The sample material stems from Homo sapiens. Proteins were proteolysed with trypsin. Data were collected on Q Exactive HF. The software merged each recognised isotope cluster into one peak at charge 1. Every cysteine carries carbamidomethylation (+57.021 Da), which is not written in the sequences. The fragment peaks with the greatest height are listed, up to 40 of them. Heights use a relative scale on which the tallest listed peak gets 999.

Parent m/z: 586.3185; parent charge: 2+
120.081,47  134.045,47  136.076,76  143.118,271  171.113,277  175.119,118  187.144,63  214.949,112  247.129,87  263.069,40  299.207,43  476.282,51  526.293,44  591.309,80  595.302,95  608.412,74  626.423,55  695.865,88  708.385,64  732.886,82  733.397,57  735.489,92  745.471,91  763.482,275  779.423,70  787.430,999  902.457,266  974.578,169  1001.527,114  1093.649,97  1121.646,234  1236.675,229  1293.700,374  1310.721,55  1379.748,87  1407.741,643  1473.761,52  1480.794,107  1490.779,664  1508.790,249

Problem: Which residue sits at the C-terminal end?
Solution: Arginine (R)

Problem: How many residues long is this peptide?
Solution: 11 amino acid residues.

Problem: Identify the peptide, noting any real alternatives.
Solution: GIVDPVDSTLR
Assignment confidence: very strong
Alternatives: none

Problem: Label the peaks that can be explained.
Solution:
a2 143.118
b2 171.113
y1 175.119
y4 476.282
y5 591.309
y7 787.430
y8 902.457
y9 1001.527

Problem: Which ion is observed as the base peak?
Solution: The signal at m/z 787.430 is annotated y7: the last 7 residues (PVDSTLR), charge 1+.

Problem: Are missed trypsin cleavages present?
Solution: Zero.